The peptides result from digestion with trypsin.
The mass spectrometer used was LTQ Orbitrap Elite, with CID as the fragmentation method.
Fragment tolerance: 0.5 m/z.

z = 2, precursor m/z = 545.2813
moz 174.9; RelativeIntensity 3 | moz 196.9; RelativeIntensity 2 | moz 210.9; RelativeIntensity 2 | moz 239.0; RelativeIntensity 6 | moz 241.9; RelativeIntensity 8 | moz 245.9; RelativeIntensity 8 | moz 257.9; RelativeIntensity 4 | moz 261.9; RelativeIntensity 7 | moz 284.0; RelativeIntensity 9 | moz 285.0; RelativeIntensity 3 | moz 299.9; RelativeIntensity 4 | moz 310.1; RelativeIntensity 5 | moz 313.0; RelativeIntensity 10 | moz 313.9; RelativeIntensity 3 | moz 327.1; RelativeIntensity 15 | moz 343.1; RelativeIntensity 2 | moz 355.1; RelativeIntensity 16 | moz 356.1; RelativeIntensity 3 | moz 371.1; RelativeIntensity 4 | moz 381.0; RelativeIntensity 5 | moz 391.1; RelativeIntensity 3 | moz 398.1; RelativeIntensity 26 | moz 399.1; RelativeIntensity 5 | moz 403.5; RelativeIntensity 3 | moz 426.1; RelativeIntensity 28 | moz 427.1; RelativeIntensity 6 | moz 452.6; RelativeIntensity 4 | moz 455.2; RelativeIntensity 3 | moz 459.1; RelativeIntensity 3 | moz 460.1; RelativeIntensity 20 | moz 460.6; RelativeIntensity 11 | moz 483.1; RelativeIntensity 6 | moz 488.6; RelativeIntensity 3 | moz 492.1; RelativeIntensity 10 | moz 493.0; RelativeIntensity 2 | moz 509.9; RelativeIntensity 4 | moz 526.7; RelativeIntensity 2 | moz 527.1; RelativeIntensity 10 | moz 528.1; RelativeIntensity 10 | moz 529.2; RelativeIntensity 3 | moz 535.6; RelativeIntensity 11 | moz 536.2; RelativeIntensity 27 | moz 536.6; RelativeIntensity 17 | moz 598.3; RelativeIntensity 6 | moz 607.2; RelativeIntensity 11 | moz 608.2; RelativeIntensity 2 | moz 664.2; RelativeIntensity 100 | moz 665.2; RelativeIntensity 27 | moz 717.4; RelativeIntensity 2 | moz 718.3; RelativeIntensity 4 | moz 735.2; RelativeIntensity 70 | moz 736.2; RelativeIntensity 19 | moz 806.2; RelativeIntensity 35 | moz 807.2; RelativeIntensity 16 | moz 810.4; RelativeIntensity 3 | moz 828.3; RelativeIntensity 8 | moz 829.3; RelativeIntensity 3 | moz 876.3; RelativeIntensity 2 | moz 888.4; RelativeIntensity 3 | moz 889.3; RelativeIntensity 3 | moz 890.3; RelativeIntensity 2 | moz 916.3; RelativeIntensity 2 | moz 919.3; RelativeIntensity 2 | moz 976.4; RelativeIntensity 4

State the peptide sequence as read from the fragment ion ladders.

The neutral mass is 1088.548 Da for the 2+ precursor at m/z 545.2813.

y series, read from the C-terminus, beginning at water plus a proton (19.018):
y1 174.9: +155.9 = R
y2 261.9: +87.0 = S
y3 391.1: +129.2 = E
y4 492.1: +101.0 = T
y5 607.2: +115.1 = D
y6 664.2: +57.0 = G
y7 735.2: +71.0 = A
y8 806.2: +71.0 = A
y9 919.3: +113.1 = L/I
y10 976.4: +57.1 = G
Intact peptide (MH+) less the final y ion: 113.2 = L/I

b series, N-terminal end first, starting from the mass of a proton (1.007):
b ion 284.0: +283.0 = maybe P + W; order not shown
b ion 355.1: +71.1 = A
b ion 426.1: +71.0 = A
b ion 483.1: +57.0 = G
b ion 598.3: +115.2 = D
b ion 828.3: +230.0 = maybe D + D, or E + T, or M + V; order not shown
The whole peptide (MH+ - H2O) lies 243.2 above the last b ion, matching maybe D + K/Q, or E + N, or G + W, or R + S; order not shown

The match is the peptide LGLAAGDTESR. Its calculated mass is 1088.546 Da. Caveat: nothing in these steps tells L from I.

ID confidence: 99%
Assignments:
174.9 → y1
261.9 → y2
391.1 → y3
492.1 → y4
607.2 → y5
664.2 → y6
735.2 → y7
806.2 → y8
919.3 → y9
460.1 → y9++
976.4 → y10
488.6 → y10++
284.0 → b3
355.1 → b4
426.1 → b5
483.1 → b6
598.3 → b7
828.3 → b9
810.4 → b9-H2O
327.1 → a4
398.1 → a5
455.2 → a6
536.2 → precursor-H2O++
356.1 → b4 isotope
427.1 → b5 isotope
493.0 → y4 isotope
608.2 → y5 isotope
665.2 → y6 isotope
736.2 → y7 isotope
807.2 → y8 isotope
829.3 → b9 isotope